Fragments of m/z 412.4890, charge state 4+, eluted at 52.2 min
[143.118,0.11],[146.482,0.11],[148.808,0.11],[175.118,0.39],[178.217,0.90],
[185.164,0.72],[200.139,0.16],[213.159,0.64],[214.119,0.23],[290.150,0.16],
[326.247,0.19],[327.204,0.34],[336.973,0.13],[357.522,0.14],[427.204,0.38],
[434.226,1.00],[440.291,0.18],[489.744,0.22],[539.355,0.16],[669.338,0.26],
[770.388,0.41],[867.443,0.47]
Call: LVIVNLQPTK[+114.0429]HDR 99%
Modified residues: a diglycine remnant of ubiquitin on K10
Formula: C72H123N23O21
Theoretical neutral mass: 1645.9264 Da
Precursor error: +0.3 ppm
Explained intensity: 75%
Backbone bonds with an ion: 9 of 12
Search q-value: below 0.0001
Protein: NAD-dependent protein deacylase sirtuin-6 (SIRT6, Q8N6T7)
Position in protein: 236-248
Precursor neutral mass: 1645.927 Da
Order taken from the database: L1-V2, V4-N5, L6-Q7
Interpreted peaks:
  175.118 y1
  290.150 y2
  427.204 y3
  669.338 y4
  770.388 y5
  867.443 y6
  434.226 y6²⁺
  213.159 b2
  326.247 b3
  539.355 b5
  489.744 y7-NH3²⁺
  185.164 a2
  214.119 internal VN
  327.204 internal IVN

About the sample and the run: Sample source (organism): Homo sapiens. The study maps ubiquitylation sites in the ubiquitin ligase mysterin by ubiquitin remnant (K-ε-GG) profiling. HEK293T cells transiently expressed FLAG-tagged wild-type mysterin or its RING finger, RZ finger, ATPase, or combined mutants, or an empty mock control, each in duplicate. Recorded for this sample: strain: HEK293T; material: cells; genotype: mysterin RING finger mutant (H4014N) overexpression; extract: K-ε-GG ubiquitin remnant peptide enrichment. Digestion: trypsin. Note that the data were acquired on Orbitrap Fusion Lumos with HCD fragmentation.